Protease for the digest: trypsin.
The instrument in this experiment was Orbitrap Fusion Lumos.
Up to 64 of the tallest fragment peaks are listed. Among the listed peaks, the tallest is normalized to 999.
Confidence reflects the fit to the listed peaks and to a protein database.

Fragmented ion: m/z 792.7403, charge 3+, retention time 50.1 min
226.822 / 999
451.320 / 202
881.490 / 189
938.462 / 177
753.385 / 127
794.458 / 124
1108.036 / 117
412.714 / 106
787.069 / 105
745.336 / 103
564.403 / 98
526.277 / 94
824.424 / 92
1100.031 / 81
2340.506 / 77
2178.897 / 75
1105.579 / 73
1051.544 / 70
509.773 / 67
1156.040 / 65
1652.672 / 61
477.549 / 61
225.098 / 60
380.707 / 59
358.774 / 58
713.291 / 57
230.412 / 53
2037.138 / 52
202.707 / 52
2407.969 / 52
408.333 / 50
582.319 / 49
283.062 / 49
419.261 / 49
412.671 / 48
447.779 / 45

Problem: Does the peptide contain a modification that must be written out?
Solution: Yes, the peptide bears a TMTpro tag on the N-terminus and a TMTpro tag on K17.

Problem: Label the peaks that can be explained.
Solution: 451.320: y1 | 881.490: y5 | 938.462: b7 | 753.385: b5 | 794.458: y4 | 787.069: prec-NH3+++ | 564.403: y2 | 824.424: b6 | 1105.579: y7 | 1051.544: b8 | 509.773: y6++ | 582.319: b3 | 419.261: b2

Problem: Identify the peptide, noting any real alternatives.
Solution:
- [+304.2071]-GGYGNANIGYSHSDDIK[+304.2071] 99%

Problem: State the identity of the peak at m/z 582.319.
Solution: The peak at m/z 582.319 is assigned to b3, which represents the first 3 residues (GGY), charge 1+.

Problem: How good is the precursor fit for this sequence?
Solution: Theoretical m/z 792.7407; mass error -0.5 ppm.

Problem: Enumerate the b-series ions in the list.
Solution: b2, b3, b5, b6, b7 and b8.

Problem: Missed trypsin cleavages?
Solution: No missed cleavages.